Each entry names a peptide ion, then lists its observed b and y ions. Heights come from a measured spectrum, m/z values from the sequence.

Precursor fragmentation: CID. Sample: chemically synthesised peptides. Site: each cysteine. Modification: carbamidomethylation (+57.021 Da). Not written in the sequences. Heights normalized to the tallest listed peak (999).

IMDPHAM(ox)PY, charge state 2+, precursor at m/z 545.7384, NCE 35
```
182.081 [20] [y1];
245.132 [228] [b2];
279.134 [763] [y2];
297.639 [1] [b5++];
333.157 [2] [b6++];
360.159 [234] [b3];
366.163 [4] [y6++];
406.675 [27] [b7++];
423.676 [13] [y7++];
426.169 [53] [y3];
455.202 [394] [b8++];
457.212 [17] [b4];
489.196 [81] [y8++];
497.206 [30] [y4];
594.270 [57] [b5];
634.265 [71] [y5];
665.308 [70] [b6];
731.318 [598] [y6];
812.343 [871] [b7];
846.345 [999] [y7];
909.396 [23] [b8];
977.386 [141] [y8]
```

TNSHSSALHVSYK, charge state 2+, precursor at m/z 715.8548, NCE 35
```
216.098 [34] [b2];
303.130 [28] [b3];
307.630 [8] [b6++];
310.176 [128] [y2];
343.149 [19] [b7++];
373.713 [27] [y6++];
397.208 [578] [y3];
409.232 [9] [y7++];
440.189 [159] [b4];
468.220 [148] [b9++];
496.264 [314] [y9++];
496.277 [314] [y4];
517.754 [199] [b10++];
527.221 [351] [b5];
561.270 [89] [b11++];
564.793 [536] [y10++];
608.309 [716] [y11++];
614.253 [114] [b6];
633.336 [786] [y5];
642.802 [217] [b12++];
665.331 [114] [y12++];
685.290 [247] [b7];
746.420 [247] [y6];
798.374 [321] [b8];
817.457 [230] [y7];
904.489 [555] [y8];
935.433 [346] [b9];
991.521 [999] [y9];
1034.501 [545] [b10];
1121.533 [138] [b11];
1128.580 [179] [y10];
1215.612 [100] [y11];
1284.597 [75] [b12]
```

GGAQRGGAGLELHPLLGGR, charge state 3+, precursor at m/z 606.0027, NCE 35
```
175.119 [4] [y1];
186.087 [1] [b3];
232.140 [2] [y2];
264.138 [1] [b6++];
289.162 [31] [y3];
292.649 [2] [b7++];
306.695 [48] [y6++];
314.146 [5] [b4];
328.167 [8] [b8++];
375.224 [96] [y7++];
402.246 [68] [y4];
413.220 [22] [b10++];
431.767 [83] [y8++];
470.247 [27] [b5];
477.741 [68] [b11++];
496.288 [27] [y9++];
515.330 [60] [y5];
527.268 [8] [b6];
534.283 [53] [b12++];
552.830 [31] [y10++];
581.341 [21] [y11++];
584.290 [11] [b7];
602.813 [1] [b13++];
612.383 [999] [y6];
616.859 [3] [y12++];
645.370 [3] [y13++];
651.339 [23] [b14++];
655.327 [20] [b8];
673.881 [24] [y14++];
707.881 [31] [b15++];
712.349 [30] [b9];
749.442 [167] [y7];
764.423 [46] [b16++];
792.934 [11] [b17++];
821.445 [29] [b18++];
825.433 [49] [b10];
862.526 [36] [y8];
954.475 [257] [b11];
991.568 [16] [y9];
1067.559 [368] [b12];
1161.674 [1] [y11];
1204.618 [32] [b13]
```

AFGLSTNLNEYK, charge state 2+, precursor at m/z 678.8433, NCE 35
```
219.113 [64] [b2];
276.134 [216] [b3];
310.176 [102] [y2];
389.218 [148] [b4];
439.219 [39] [y3];
441.222 [2] [y7++];
476.250 [57] [b5];
484.738 [23] [y8++];
541.280 [37] [y9++];
553.262 [182] [y4];
569.791 [132] [y10++];
577.298 [24] [b6];
643.325 [91] [y11++];
666.346 [87] [y5];
691.341 [15] [b7];
780.389 [177] [y6];
804.425 [61] [b8];
881.436 [309] [y7];
918.468 [27] [b9];
968.468 [999] [y8];
1047.510 [94] [b10];
1081.552 [66] [y9];
1138.574 [341] [y10];
1210.574 [37] [b11];
1285.642 [1] [y11]
```

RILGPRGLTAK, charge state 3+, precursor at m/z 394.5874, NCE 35
```
147.113 [78] [y1];
160.102 [1] [y3++];
192.142 [2] [b3++];
218.150 [16] [y2];
220.653 [1] [b4++];
245.155 [1] [y5++];
269.179 [2] [b5++];
270.192 [9] [b2];
319.198 [7] [y3];
323.206 [3] [y6++];
347.230 [30] [b6++];
371.732 [5] [y7++];
375.740 [16] [b7++];
383.277 [46] [b3];
400.243 [2] [y8++];
432.282 [31] [y4];
432.282 [31] [b8++];
440.298 [34] [b4];
456.785 [21] [y9++];
482.806 [250] [b9++];
489.303 [19] [y5];
513.327 [25] [y10++];
518.325 [999] [b10++];
537.351 [1] [b5];
645.404 [1] [y6];
693.452 [1] [b6];
750.473 [1] [b7];
799.478 [1] [y8];
912.562 [2] [y9];
964.605 [1] [b9];
1025.647 [1] [y10]
```

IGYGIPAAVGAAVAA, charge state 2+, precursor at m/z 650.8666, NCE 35
```
260.160 [20] [y3];
331.198 [23] [y4];
334.176 [8] [b3];
391.198 [75] [b4];
402.235 [20] [y5];
459.256 [268] [y6];
504.282 [704] [b5];
558.325 [153] [y7];
601.334 [18] [b6];
629.362 [69] [y8];
672.372 [34] [b7];
700.399 [8] [y9];
743.409 [144] [b8];
797.452 [999] [y10];
842.477 [470] [b9];
899.499 [31] [b10];
910.536 [14] [y11];
967.557 [14] [y12];
970.536 [83] [b11];
1041.573 [166] [b12];
1130.620 [1] [y13];
1140.641 [305] [b13];
1187.642 [5] [y14];
1211.678 [2] [b14]
```

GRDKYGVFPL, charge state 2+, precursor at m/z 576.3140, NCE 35
```
214.130 [9] [b2];
229.155 [620] [y2];
310.661 [1] [b5++];
329.157 [26] [b3];
339.172 [1] [b6++];
376.223 [225] [y3];
388.706 [12] [b7++];
412.239 [1] [y7++];
457.252 [36] [b4];
462.240 [129] [b8++];
475.292 [5] [y4];
510.767 [170] [b9++];
532.313 [13] [y5];
547.803 [14] [y9++];
620.315 [27] [b5];
677.337 [23] [b6];
695.376 [9] [y6];
776.405 [376] [b7];
823.471 [15] [y7];
923.473 [999] [b8];
938.498 [19] [y8];
1020.526 [2] [b9];
1094.599 [1] [y9]
```

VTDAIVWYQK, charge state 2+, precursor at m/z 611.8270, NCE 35
```
201.123 [54] [b2];
275.171 [17] [y2];
316.150 [59] [b3];
362.195 [2] [y5++];
387.187 [223] [b4];
438.235 [343] [y3];
454.255 [5] [y7++];
500.271 [511] [b5];
511.769 [26] [y8++];
562.293 [36] [y9++];
599.340 [460] [b6];
624.314 [688] [y4];
723.382 [999] [y5];
785.419 [247] [b7];
836.466 [318] [y6];
907.504 [111] [y7];
948.483 [74] [b8];
1022.531 [415] [y8];
1076.541 [170] [b9];
1123.578 [29] [y9]
```

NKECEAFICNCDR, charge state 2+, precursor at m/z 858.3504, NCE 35
```
243.145 [29] [b2];
290.146 [29] [y2];
366.653 [4] [b6++];
372.188 [104] [b3];
419.171 [5] [y6++];
440.187 [16] [b7++];
450.177 [59] [y3];
528.224 [30] [y8++];
532.218 [48] [b4];
564.219 [253] [y4];
592.745 [7] [y9++];
661.261 [98] [b5];
672.760 [15] [y10++];
713.781 [13] [b11++];
724.250 [999] [y5];
732.298 [193] [b6];
737.281 [2] [y11++];
771.294 [38] [b12++];
801.329 [274] [y12++];
837.334 [690] [y6];
879.367 [197] [b7];
984.403 [721] [y7];
992.451 [400] [b8];
1055.440 [689] [y8];
1152.481 [93] [b9];
1184.482 [314] [y9];
1266.524 [49] [b10];
1344.513 [647] [y10];
1426.555 [14] [b11];
1473.556 [622] [y11];
1541.582 [165] [b12];
1601.651 [4] [y12]
```